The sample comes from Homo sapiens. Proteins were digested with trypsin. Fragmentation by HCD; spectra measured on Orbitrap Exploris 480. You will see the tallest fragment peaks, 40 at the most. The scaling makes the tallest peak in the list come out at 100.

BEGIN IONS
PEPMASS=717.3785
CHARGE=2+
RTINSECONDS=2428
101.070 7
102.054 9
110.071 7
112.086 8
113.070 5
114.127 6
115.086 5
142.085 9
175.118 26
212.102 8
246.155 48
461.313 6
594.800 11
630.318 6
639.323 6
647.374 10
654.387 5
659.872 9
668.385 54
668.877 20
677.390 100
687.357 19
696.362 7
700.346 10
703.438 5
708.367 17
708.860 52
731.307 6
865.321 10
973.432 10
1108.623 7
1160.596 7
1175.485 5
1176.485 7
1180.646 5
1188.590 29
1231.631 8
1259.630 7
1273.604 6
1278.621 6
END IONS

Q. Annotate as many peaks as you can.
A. [(102.054, "immonium E"), (112.086, "immonium R-NH3"), (175.118, "y1"), (246.155, "y2"), (461.313, "b1"), (594.800, "b6^2"), (630.318, "b7^2"), (668.385, "precursor-H3PO4^2"), (703.438, "b3"), (708.367, "precursor-H2O^2"), (708.860, "precursor-NH3^2"), (731.307, "y5"), (973.432, "y7"), (1160.596, "a6"), (1188.590, "b6"), (1231.631, "a7"), (1259.630, "b7")]

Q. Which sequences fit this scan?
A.
#1 [TMTpro]-RIEY[Phospho]IEAR, 0.98

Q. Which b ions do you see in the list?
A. b1, b3, b6 and b7.